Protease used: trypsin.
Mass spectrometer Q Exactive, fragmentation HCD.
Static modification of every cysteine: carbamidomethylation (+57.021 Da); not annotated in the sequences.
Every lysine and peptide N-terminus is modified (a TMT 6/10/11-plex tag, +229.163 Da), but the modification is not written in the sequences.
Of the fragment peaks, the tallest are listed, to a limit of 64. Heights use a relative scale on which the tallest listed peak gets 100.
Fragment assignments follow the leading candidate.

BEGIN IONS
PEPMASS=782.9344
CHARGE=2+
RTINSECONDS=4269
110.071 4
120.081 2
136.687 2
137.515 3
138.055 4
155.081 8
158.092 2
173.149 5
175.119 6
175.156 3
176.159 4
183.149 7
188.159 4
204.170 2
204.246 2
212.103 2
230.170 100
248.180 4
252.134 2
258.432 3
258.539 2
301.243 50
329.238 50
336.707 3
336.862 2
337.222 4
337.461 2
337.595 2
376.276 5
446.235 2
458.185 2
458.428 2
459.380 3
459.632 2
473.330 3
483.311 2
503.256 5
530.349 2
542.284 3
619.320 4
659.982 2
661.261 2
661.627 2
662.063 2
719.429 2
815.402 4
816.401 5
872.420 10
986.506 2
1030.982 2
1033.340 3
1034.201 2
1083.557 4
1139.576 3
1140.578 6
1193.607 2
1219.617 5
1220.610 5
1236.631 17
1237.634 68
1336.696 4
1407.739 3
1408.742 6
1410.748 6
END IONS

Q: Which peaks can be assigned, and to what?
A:
m/z 175.12: y1+ +R
m/z 446.24: y4+ +PSS
m/z 503.26: y5+ +G
m/z 815.40: y8+ +PNT
m/z 872.42: y9+ +G
m/z 1139.58: y12+ +GPI
m/z 1236.63: y13+ +P
m/z 329.24: b1+ +V
m/z 483.31: b3+ +PG
m/z 158.09: y1-NH3+
m/z 301.24: a1+
m/z 252.13: internal-PGP
m/z 230.17: cleaved tag

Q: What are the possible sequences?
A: VPGPIGPNTGPSSR [0.99]

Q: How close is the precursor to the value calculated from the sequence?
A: theoretical_mz=782.9359; error=-1.9 ppm.

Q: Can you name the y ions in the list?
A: y1, y4, y5, y8, y9, y12 and y13.